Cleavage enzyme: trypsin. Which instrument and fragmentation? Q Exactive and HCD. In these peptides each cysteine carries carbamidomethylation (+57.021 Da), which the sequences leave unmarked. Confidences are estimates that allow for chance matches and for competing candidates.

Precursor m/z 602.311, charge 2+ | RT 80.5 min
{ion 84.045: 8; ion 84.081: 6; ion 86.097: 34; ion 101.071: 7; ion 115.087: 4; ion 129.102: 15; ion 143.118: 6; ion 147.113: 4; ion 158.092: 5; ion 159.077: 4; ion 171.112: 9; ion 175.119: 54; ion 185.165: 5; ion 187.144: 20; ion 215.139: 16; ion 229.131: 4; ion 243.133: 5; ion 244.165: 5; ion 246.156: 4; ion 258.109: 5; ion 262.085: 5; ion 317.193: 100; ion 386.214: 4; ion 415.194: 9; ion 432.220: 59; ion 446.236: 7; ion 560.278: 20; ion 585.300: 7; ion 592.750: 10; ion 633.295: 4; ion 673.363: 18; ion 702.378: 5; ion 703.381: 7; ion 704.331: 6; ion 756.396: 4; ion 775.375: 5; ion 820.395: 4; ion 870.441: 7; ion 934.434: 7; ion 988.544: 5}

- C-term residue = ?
  Arginine, i.e. R.

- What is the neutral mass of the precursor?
  1202.607 Da, where the mass equals 2 times (m/z − 1.00728).

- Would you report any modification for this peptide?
  Yes. Present: oxidation on M5.

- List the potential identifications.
  IGVNM[Oxidation]INAAER
Confidence in the match: near certain

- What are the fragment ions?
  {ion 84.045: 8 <E-H2O immonium>; ion 84.081: 6 <?>; ion 86.097: 34 <L/I immonium>; ion 101.071: 7 <?>; ion 115.087: 4 <?>; ion 129.102: 15 <?>; ion 143.118: 6 <a2>; ion 147.113: 4 <?>; ion 158.092: 5 <y1-NH3>; ion 159.077: 4 <?>; ion 171.112: 9 <b2>; ion 175.119: 54 <y1>; ion 185.165: 5 <?>; ion 187.144: 20 <?>; ion 215.139: 16 <?>; ion 229.131: 4 <?>; ion 243.133: 5 <?>; ion 244.165: 5 <?>; ion 246.156: 4 <?>; ion 258.109: 5 <?>; ion 262.085: 5 <?>; ion 317.193: 100 <?>; ion 386.214: 4 <?>; ion 415.194: 9 <?>; ion 432.220: 59 <?>; ion 446.236: 7 <y4>; ion 560.278: 20 <y5>; ion 585.300: 7 <?>; ion 592.750: 10 <?>; ion 633.295: 4 <?>; ion 673.363: 18 <y6>; ion 702.378: 5 <?>; ion 703.381: 7 <?>; ion 704.331: 6 <?>; ion 756.396: 4 <y7-CH4SO>; ion 775.375: 5 <?>; ion 820.395: 4 <y7>; ion 870.441: 7 <y8-CH4SO>; ion 934.434: 7 <y8>; ion 988.544: 5 <?>}

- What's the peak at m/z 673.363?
  It is y6 at m/z 673.363: the last 6 residues (INAAER), charge 1+.

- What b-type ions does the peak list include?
  b2.

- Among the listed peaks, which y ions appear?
  y1, y4, y5, y6, y7 and y8.

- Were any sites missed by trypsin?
  Missed sites: 0.